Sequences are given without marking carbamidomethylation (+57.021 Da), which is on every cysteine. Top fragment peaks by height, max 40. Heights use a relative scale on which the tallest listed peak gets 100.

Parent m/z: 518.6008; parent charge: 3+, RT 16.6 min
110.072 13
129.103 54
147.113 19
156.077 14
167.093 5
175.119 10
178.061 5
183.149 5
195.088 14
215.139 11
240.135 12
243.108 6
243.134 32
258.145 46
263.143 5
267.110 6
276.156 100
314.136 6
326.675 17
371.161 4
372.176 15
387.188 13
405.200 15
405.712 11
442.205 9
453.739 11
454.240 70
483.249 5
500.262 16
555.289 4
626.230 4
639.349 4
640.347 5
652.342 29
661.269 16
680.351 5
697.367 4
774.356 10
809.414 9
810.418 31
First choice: GHHEAEIKPLAQSH
Assignment confidence: uncertain
Other candidates: GHHEAELKPLAQSH - uncertain
These differ only by I and L, which have the same mass.
Precursor neutral mass: 1552.781 Da
Peak assignments (first sequence): 652.342 is y6, 326.675 is y6 2+, 661.269 is b6, 195.088 is b2, 156.077 is y1, 110.072 is imm(H), 774.356 is b7, 442.205 is y4, 243.108 is y2, 314.136 is b3-H2O, 680.351 is y12 2+, 167.093 is a2, 555.289 is y5

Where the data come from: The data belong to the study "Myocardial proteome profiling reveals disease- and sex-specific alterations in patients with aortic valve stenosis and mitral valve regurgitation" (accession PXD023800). The origin of the sample is Homo sapiens. Experimental condition: run type: pooled QC; method: Q Exactive HF-X, label-free data-dependent acquisition, unfractionated. Digested with trypsin. The experiment used HCD for fragmentation.